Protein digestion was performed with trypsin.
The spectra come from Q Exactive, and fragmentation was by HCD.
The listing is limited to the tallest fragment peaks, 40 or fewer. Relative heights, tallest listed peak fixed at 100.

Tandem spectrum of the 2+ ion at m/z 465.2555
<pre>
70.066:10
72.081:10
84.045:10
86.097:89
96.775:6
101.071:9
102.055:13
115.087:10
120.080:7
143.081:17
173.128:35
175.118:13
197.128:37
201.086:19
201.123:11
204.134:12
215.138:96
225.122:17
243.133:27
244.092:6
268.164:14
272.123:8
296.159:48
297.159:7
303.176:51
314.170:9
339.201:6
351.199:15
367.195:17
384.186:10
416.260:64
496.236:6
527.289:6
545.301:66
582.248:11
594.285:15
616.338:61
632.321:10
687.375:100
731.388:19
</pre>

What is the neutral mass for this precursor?
928.496 Da = 2 × (m/z − 1.00728).

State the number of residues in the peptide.
The peptide is 9 residues long.

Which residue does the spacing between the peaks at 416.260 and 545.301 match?
The residue matching the gap of 129.041 is glutamate (E), residue mass 129.043.

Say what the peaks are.
175.12: y1
303.18: y3
416.26: y4
545.30: y5
616.34: y6
687.38: y7
243.13: b2
314.17: b3
527.29: y5-H2O
225.12: b2-H2O
296.16: b3-H2O
367.20: b4-H2O
496.24: b5-H2O
102.06: a1
215.14: a2
115.09: internal AA-CO
143.08: internal AA
201.09: internal AE
272.12: internal AAE
84.05: E-H2O immonium
86.10: L/I immonium

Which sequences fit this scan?
ELAAELGAR - 99%

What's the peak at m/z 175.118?
The identity of the m/z 175.118 peak is y1: the last residue (R), charge 1+.

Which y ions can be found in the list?
y1, y3, y4, y5, y6 and y7.